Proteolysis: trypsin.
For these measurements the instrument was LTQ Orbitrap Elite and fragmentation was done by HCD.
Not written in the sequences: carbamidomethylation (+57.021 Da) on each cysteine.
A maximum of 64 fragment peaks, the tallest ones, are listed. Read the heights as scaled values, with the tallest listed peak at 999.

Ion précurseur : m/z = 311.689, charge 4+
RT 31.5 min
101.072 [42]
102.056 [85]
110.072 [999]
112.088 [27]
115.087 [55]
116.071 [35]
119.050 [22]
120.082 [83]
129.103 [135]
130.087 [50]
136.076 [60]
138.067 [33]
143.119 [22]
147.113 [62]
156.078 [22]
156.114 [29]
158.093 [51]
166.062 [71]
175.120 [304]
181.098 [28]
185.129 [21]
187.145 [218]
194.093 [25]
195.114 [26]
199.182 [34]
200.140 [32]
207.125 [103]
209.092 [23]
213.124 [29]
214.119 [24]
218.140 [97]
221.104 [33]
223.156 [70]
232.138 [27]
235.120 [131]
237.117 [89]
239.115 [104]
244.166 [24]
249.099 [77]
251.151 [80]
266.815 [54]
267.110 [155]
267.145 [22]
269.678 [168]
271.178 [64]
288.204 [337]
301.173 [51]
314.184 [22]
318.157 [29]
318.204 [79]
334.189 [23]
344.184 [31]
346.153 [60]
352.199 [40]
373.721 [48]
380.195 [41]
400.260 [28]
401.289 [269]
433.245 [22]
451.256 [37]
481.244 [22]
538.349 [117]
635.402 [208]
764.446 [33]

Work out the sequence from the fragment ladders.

Since the precursor at m/z 311.689 has charge 4+, its neutral mass is 1242.727 Da.

With water plus a proton (19.018) as the starting point, the y ladder from the C-terminus reads:
y1 175.120: +156.102 = R
y2 288.204: +113.084 = L/I
y3 401.289: +113.085 = L/I
y4 538.349: +137.060 = H
y5 635.402: +97.053 = P
y6 764.446: +129.044 = E
From the last y ion up to MH+: 479.29 = an unresolved gap

Partial sequence: (479.29 Da)EPHLLR. Read L as L or I.

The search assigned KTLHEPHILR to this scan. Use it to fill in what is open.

Gap 479.29 -> KTLH (479.286)
The peptide's calculated mass is 1242.720 Da.

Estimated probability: 0.99
Peak annotations:
102.056: immonium E
110.072: immonium H
112.088: immonium R-NH3
158.093: y1-NH3
175.120: y1
207.125: internal PH-CO
213.124: b2-NH3
223.156: internal LH-CO
232.138: b4-NH3^2
235.120: internal PH
239.115: internal HE-CO
249.099: internal HE-H2O
251.151: internal LH
267.110: internal HE
269.678: y4^2
271.178: y2-NH3
288.204: y2
301.173: y7^3
318.204: y5^2
334.189: internal TLH-H2O
352.199: internal TLH
373.721: y6-H2O^2
380.195: internal LHE
401.289: y3
451.256: y7^2
481.244: internal TLHE
538.349: y4
635.402: y5
764.446: y6